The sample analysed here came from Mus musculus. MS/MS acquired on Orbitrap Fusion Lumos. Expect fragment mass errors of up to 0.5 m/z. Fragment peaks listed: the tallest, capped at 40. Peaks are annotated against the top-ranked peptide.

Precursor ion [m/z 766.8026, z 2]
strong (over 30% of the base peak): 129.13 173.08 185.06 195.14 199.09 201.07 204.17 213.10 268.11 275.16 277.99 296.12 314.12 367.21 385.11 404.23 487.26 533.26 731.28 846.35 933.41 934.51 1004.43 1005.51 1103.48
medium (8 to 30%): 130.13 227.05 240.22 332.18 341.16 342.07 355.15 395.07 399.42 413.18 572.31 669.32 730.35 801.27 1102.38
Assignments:
ion	m/z
y2	204.17
y3	275.16
y4	404.23
y5	533.26
y10	1102.38
b3	332.18
y1-H2O	129.13
y7-H3PO4	731.28
y8-H3PO4	846.35
y9-H3PO4	933.41
y10-H3PO4	1004.43
y11-H3PO4	1103.48
b2-H2O	213.10
b3-H2O	314.12
b4-H2O	413.18
b6-NH3	572.31
y9-H3PO4 iso1	934.51
y10-H3PO4 iso1	1005.51
Peptide matches:
1. ETTVASDS(+79.97)EEEAGK - probable
Intensity explained: 55% | Bond coverage: 6 of 13 | Taxon: Mus musculus | Observed mass: 1531.591 Da | Order not shown by the fragments: E1-T3, A5-E9, G13-K14